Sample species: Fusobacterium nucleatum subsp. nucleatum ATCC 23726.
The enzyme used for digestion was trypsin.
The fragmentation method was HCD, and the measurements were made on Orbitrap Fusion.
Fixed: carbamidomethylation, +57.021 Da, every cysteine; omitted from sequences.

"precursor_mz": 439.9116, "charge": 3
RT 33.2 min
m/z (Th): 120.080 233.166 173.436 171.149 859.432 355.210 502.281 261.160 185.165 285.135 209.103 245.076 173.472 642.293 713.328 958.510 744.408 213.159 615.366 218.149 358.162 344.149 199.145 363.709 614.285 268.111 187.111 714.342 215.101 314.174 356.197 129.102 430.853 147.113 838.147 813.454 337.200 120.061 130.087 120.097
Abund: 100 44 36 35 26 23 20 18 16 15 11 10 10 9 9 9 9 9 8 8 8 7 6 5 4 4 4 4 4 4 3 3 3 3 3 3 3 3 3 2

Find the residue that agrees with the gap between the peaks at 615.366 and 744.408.
Gap 129.042: glutamate (E), residue mass 129.043.

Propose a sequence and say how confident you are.
FLVVDEIFHAK, 99%

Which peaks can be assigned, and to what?
  120.08 imm. F
  129.10 y1-H2O
  130.09 y1-NH3
  147.11 y1
  171.15 int. VV-CO
  185.17 int. LV-CO
  199.15 int. VV
  209.10 int. HA
  213.16 int. LV
  218.15 y2
  233.17 a2
  245.08 int. DE
  261.16 b2
  285.14 int. FH
  314.17 int. VVD
  337.20 y3-H2O
  344.15 int. VDE
  355.21 y3
  358.16 int. DEI
  502.28 y4
  615.37 y5
  744.41 y6
  859.43 y7
  958.51 y8